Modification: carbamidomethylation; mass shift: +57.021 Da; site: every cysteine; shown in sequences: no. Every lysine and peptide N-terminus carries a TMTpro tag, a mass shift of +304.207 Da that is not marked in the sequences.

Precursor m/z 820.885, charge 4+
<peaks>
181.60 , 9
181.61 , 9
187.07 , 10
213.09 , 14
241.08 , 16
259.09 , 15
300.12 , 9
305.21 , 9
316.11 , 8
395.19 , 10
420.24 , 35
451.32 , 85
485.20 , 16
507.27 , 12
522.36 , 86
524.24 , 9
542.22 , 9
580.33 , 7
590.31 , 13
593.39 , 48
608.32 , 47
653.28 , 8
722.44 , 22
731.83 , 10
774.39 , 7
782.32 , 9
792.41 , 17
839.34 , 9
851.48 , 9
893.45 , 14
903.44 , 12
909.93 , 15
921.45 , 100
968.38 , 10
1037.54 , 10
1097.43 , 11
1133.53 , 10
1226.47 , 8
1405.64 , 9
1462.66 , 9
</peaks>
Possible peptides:
1) N[Deamidated]STPSEPDSGQGPPAEEEEGEEEAAK (prob. 99%)
Mods: deamidation on N1
Monoisotopic mass: 3279.5036 Da
Bond coverage: 14 of 25
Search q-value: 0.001
Protein match: Hepatoma-derived growth factor (Hdgf, P51859)
Location: 198-223
Species: Mus musculus
Stretches of unproven order: P4-S5, P7-D8, S9-Q11, P13-E19, G20-E21
Peak labels: 451.32: y1 | 522.36: y2 | 593.39: y3 | 722.44: y4 | 851.48: y5 | 1037.54: y7 | 909.93: y14^2 | 420.24: b1 | 507.27: b2 | 608.32: b3 | 792.41: b5 | 921.45: b6 | 1133.53: b8 | 1405.64: b11 | 1462.66: b12 | 590.31: b3-H2O | 774.39: b5-H2O | 903.44: b6-H2O | 580.33: a3 | 893.45: a6 | 187.07: int(EG) | 213.09: int(PD) | 241.08: int(EE-H2O) | 259.09: int(EE) | 300.12: int(PDS) | 316.11: int(EEG) | 395.19: int(PPAE) | 485.20: int(PDSGQ) | 524.24: int(PPAEE) | 542.22: int(PDSGQG) | 653.28: int(PPAEEE) | 305.21: cleaved tag

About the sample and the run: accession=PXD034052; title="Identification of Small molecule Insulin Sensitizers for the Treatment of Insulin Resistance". Organism(s): Mus musculus. The study develops a luminescence-based high-throughput assay for GLUT4 translocation and identifies a small-molecule insulin sensitizer that acts through Unc119 proteins, independently of PPAR. Proteomics samples were TMTpro 16-plex labelled, pooled and fractionated, so each run holds a mix of conditions. Reduction, alkylation, SP3 cleanup, trypsin/Lys-C digestion, TMTpro-16plex labelling, pooling, basic pH reverse-phase fractionation (24 fractions, 12 analysed), stage-tip desalting, LC-MS/MS on Orbitrap Eclipse. Sample conditions: multiplex: pooled TMTpro-16plex channels of mixed experimental conditions. For digestion, trypsin was used. The peptide ions were fragmented by HCD; the mass spectrometer was Orbitrap Eclipse.